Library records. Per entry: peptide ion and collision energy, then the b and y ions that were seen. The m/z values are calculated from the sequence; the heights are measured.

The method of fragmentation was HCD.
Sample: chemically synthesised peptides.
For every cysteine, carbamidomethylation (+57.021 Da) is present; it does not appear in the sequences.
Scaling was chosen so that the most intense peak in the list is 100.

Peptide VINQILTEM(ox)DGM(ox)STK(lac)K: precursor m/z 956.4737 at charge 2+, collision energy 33
147.113; 17.4% "y1"
213.160; 59.5% "b2"
327.203; 52.1% "b3"
347.229; 31.0% "y2"
448.277; 17.7% "y3"
455.261; 100.0% "b4"
535.309; 39.7% "y4"
568.345; 42.1% "b5"
681.429; 6.3% "b6"
682.344; 8.2% "y5"
739.365; 46.5% "y6"
854.392; 23.7% "y7"
1001.428; 26.2% "y8"
1130.470; 24.9% "y9"
1231.518; 61.5% "y10"
1344.602; 66.6% "y11"
1457.686; 22.2% "y12"
1565.719; 29.4% "b14"

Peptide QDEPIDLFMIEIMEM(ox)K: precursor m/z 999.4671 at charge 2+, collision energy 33
147.113; 23.3% "y1"
244.093; 100.0% "b2"
294.148; 43.7% "y2"
373.135; 91.5% "b3"
423.191; 30.8% "y3"
554.231; 47.5% "y4"
796.358; 43.5% "y6"
813.403; 26.9% "y13²⁺"
909.442; 46.0% "y7"
1040.483; 42.7% "y8"
1187.551; 61.4% "y9"
1625.799; 29.3% "y13"

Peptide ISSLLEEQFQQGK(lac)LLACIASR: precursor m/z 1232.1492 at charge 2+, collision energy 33
175.119; 47.2% "y1"
201.123; 32.4% "b2"
262.151; 57.5% "y2"
288.155; 78.1% "b3"
333.188; 100.0% "y3"
401.239; 75.2% "b4"
446.272; 56.2% "y4"
514.324; 15.2% "b5"
643.366; 16.8% "b6"
772.409; 15.7% "b7"
837.441; 3.3% "b14²⁺"
900.467; 15.4% "b8"
910.970; 7.7% "y15²⁺"
1047.536; 13.2% "b9"
1160.646; 45.4% "y10"
1175.594; 6.8% "b10"
1303.653; 4.9% "b11"
1360.674; 4.2% "b12"
1673.875; 7.3% "b14"

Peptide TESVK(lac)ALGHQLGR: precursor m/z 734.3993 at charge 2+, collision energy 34
175.119; 84.8% "y1"
231.098; 49.6% "b2"
232.140; 16.4% "y2"
318.130; 30.9% "b3"
345.224; 13.6% "y3"
473.283; 8.3% "y4"
526.304; 25.3% "y9²⁺"
575.838; 14.7% "y10²⁺"
610.342; 32.1% "y5"
619.354; 31.3% "y11²⁺"
667.363; 93.9% "y6"
780.448; 64.7% "y7"
851.485; 100.0% "y8"
1051.601; 83.6% "y9"
1150.669; 13.8% "y10"
1237.701; 39.0% "y11"

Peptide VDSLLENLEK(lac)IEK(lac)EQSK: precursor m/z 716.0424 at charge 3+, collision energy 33
147.113; 9.8% "y1"
181.605; 6.5% "y3²⁺"
215.103; 26.8% "b2"
234.145; 23.4% "y2"
302.135; 20.3% "b3"
346.185; 3.7% "y5²⁺"
362.203; 18.4% "y3"
410.706; 2.6% "y6²⁺"
415.219; 9.1% "b4"
467.248; 3.2% "y7²⁺"
491.246; 27.7% "y4"
528.303; 6.1% "b5"
567.306; 5.5% "y8²⁺"
657.345; 6.1% "b6"
691.362; 49.6% "y5"
745.391; 3.3% "y11²⁺"
771.388; 9.8% "b7"
820.405; 100.0% "y6"
866.454; 2.6% "y13²⁺"
884.472; 13.3% "b8"
933.489; 75.0% "y7"
1013.515; 8.3% "b9"
1133.605; 40.9% "y8"
1213.631; 4.5% "b10"
1262.647; 19.7% "y9"
1375.731; 5.8% "y10"
1489.774; 6.0% "y11"
1618.817; 3.8% "y12"

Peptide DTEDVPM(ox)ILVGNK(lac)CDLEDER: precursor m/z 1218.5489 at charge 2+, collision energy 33
175.119; 47.3% "y1"
217.082; 45.6% "b2"
304.162; 100.0% "y2"
461.151; 67.7% "b4"
548.231; 24.7% "y4"
661.315; 66.9% "y5"

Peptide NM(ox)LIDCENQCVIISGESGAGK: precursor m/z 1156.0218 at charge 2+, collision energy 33
147.113; 2.7% "y1"
204.134; 12.7% "y2"
262.086; 100.0% "b2"
275.171; 6.7% "y3"
332.193; 12.6% "y4"
375.170; 57.1% "b3"
419.225; 27.5% "y5"
488.254; 8.9% "b4"
548.267; 5.3% "y6"
603.281; 6.0% "b5"
605.289; 25.7% "y7"
692.321; 68.7% "y8"
805.405; 43.8% "y9"
918.489; 28.4% "y10"
1017.557; 9.0% "y11"
1823.790; 4.9% "y17"